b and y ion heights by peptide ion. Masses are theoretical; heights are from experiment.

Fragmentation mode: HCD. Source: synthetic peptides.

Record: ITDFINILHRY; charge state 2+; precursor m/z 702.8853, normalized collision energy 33
815.452 (1000) y6
588.325 (491) y4
1190.632 (489) y9
928.536 (488) y7
475.241 (336) y3
330.166 (320) b3
1075.605 (270) y8
701.409 (248) y5
338.182 (224) y2
1291.679 (222) y10
646.343 (206) y10^2+
477.234 (203) b4
215.139 (188) b2
538.306 (109) y8^2+
595.819 (104) y9^2+
704.361 (89) b6
464.772 (49) y7^2+
817.445 (47) b7
408.230 (43) y6^2+
590.318 (43) b5
182.081 (34) y1
612.348 (20) b10^2+
1067.588 (15) b9

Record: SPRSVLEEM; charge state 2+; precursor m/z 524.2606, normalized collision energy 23
898.463 (1000) b8
769.420 (983) b7
150.058 (789) y1
449.735 (622) b8^2+
640.378 (475) b6
279.101 (292) y2
385.214 (181) b7^2+
527.294 (160) b5
408.144 (97) y3
521.228 (53) y4
341.193 (32) b3
863.429 (16) y7
320.692 (11) b6^2+
428.225 (11) b4

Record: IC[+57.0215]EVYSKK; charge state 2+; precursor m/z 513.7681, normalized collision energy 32
913.445 (1000) y7
753.414 (924) y6
147.113 (433) y1
274.122 (422) b2
457.226 (411) y7^2+
624.372 (337) y5
525.303 (328) y4
752.328 (324) b6
362.240 (107) y3
403.165 (88) b3
275.208 (72) y2